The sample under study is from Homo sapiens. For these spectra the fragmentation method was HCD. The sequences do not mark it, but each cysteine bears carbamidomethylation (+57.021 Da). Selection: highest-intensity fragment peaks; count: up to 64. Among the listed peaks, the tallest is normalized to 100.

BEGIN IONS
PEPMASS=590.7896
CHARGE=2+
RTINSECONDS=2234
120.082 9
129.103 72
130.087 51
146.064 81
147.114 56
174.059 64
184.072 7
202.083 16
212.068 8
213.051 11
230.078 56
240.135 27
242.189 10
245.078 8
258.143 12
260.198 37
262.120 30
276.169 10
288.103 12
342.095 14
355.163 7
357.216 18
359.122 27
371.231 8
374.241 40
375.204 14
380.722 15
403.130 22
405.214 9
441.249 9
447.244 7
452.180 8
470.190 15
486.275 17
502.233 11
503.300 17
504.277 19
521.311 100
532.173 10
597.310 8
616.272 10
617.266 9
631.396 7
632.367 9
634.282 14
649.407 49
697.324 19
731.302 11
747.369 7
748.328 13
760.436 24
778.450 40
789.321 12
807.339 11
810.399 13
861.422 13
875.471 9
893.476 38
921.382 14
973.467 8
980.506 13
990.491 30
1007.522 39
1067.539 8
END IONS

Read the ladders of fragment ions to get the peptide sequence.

The precursor m/z of 590.7896 at charge 2+ translates to a neutral mass of 1179.565 Da.

The y series is read from the C-terminus and starts from water plus a proton (19.018):
y1 147.114: +128.096 = K
y2 260.198: +113.084 = L/I
y3 374.241: +114.043 = N
y4 521.311: +147.070 = F
y5 649.407: +128.096 = K
y6 778.450: +129.043 = E
y7 893.476: +115.026 = D
y8 1007.522: +114.046 = N
Step from the last y ion to MH+: 173.05 = M with the terminal +42.01

b ladder, starting at 1.007 for a proton, read from the N-terminus:
b1 174.059: +173.052 = M with the terminal +42.01
b2 288.103: +114.044 = N
b3 403.130: +115.027 = D
b4 532.173: +129.043 = E
b6 807.339: +275.166 = a gap that could be F + K
b7 921.382: +114.043 = N
Interval from the last b ion to the full peptide (MH+ less H2O): 241.18 = a gap that could be K + L/I

The peptide matched here is (ac)-MNDEKFNLK; its mass is calculated as 1179.559 Da. The masses do not tell L from I, so that choice is not read from the ladders.

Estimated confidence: very strong
Peaks accounted for:
  120.082 F immonium
  129.103 y1-H2O
  130.087 y1-NH3
  146.064 a1
  147.114 y1
  174.059 b1
  202.083 int ND-CO
  230.078 int ND
  242.189 y2-H2O
  245.078 int DE
  260.198 y2
  262.120 int FN
  288.103 b2
  357.216 y3-NH3
  359.122 int NDE
  374.241 y3
  375.204 int FNL
  380.722 y6-H2O^2
  403.130 b3
  405.214 int EKF
  447.244 y7^2
  503.300 y4-H2O
  521.311 y4
  532.173 b4
  649.407 y5
  760.436 y6-H2O
  778.450 y6
  789.321 b6-H2O
  807.339 b6
  875.471 y7-H2O
  893.476 y7
  921.382 b7
  990.491 y8-NH3
  1007.522 y8